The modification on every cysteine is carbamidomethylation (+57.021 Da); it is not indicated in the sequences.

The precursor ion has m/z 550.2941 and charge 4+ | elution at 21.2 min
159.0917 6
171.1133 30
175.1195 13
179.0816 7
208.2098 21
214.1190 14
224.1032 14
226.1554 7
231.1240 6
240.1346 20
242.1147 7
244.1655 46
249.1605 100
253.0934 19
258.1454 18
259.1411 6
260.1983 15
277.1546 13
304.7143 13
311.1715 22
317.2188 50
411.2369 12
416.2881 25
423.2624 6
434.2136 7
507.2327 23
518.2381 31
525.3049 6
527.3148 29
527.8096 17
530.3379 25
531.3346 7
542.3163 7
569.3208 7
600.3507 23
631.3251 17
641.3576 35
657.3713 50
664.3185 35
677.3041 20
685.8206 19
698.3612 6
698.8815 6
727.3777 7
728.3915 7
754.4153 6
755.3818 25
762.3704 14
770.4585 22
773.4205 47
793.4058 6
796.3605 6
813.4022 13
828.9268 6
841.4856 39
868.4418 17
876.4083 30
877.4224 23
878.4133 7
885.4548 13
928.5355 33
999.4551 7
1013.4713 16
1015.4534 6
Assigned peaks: 260.1983 is y2, 317.2188 is y3, 416.2881 is y4, 530.3379 is y5, 773.4205 is y7, 793.4058 is y14 2+, 828.9268 is y15 2+, 885.4548 is y16 2+, 171.1133 is b2, 258.1454 is b3, 728.3915 is b7, 841.4856 is b8, 527.8096 is b10 2+, 641.3576 is y6-NH3, 727.3777 is y13-NH3 2+, 240.1346 is b3-H2O, 411.2369 is b4-H2O, 525.3049 is b5-NH3, 762.3704 is b14-NH3 2+
Shortlist:
- VASK[Carbamyl]LADLRGQNEDQNVGIK, fair, 70%
- [Carbamyl]-VASKLADLRGQNEDQNVGIK, speculative, 20%
Measured neutral mass: 2197.147 Da

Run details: The protease used was trypsin. Instrument: Q Exactive; fragmentation: HCD.